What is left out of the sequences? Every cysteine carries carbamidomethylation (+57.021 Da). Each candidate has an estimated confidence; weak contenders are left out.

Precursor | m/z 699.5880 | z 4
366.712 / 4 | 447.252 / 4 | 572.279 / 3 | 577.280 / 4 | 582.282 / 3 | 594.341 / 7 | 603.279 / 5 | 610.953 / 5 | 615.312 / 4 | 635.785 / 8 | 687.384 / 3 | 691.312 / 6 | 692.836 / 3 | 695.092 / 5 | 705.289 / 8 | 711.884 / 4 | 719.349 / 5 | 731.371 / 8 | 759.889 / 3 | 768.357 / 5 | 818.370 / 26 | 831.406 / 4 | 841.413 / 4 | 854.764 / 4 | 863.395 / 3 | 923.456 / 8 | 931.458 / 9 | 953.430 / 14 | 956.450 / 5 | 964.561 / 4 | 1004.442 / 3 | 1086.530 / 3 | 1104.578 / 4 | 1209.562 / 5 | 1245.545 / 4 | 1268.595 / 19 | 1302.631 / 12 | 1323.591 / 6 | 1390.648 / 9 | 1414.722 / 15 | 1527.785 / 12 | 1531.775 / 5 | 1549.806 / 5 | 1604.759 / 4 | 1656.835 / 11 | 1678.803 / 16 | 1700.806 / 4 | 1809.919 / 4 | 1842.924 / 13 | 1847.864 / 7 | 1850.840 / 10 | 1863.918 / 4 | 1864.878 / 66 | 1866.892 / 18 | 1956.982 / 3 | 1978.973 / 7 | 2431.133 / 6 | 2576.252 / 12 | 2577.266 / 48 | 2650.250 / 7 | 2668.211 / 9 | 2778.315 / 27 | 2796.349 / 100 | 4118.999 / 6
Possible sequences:
1) SMGGKEDLIWELLNQAQEHFGKDK and a sodium ion in place of a proton (+21.982 Da), position not fixed by the fragments [toss-up]
Observed mass: 2794.323 Da
Peak annotations:
ion	m/z
y4	447.25
b12(2+)	691.31
parent-H2O(4+)	695.09
b7	705.29
y6	731.37
b8	818.37
y14-NH3(2+)	831.41
b9	931.46
y12	1414.72
y13	1527.79
y14	1678.80
y15-NH3	1847.86
y15	1864.88
y22	2577.27

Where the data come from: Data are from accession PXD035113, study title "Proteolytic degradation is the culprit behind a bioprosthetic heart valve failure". This sample is of Homo sapiens origin. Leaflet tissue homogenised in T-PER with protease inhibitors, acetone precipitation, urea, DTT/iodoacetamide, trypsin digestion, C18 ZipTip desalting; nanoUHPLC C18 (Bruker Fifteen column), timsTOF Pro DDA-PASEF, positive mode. Proteolysis was carried out with trypsin.